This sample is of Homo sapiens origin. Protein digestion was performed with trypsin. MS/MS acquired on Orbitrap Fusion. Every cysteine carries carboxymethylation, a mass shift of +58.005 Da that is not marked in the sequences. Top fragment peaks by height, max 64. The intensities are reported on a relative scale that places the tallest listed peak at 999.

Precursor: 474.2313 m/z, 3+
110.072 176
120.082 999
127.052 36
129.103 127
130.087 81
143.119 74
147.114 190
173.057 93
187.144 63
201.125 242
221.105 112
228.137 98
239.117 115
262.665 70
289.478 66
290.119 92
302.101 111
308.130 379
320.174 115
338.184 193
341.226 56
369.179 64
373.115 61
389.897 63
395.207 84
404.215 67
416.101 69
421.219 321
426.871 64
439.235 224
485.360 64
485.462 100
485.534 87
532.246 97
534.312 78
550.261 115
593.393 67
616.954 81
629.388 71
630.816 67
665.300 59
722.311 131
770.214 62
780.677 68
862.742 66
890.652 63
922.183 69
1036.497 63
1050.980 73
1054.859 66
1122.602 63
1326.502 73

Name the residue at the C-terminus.
Lysine, symbol K.

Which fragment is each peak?
y1 +K at 147.114, y2 +C at 308.130, y3 +L at 421.219, y4 +E at 550.261, y6 +GD at 722.311, b2 +SL at 201.125, b3 +H at 338.184, b4 +T at 439.235, y1-H2O at 129.103, y1-NH3 at 130.087, y2-H2O at 290.119, y4-H2O at 532.246, b3-H2O at 320.174, b5-H2O at 534.312, int. GD at 173.057, int. HT-H2O at 221.105, int. HT at 239.117, int. GDE at 302.101, Imm-H at 110.072, Imm-F at 120.082

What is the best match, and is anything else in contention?
  SLHTLFGDELCK	very strong, 99%

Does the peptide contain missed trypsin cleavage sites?
The peptide contains none.

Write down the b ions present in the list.
b2, b3 and b4.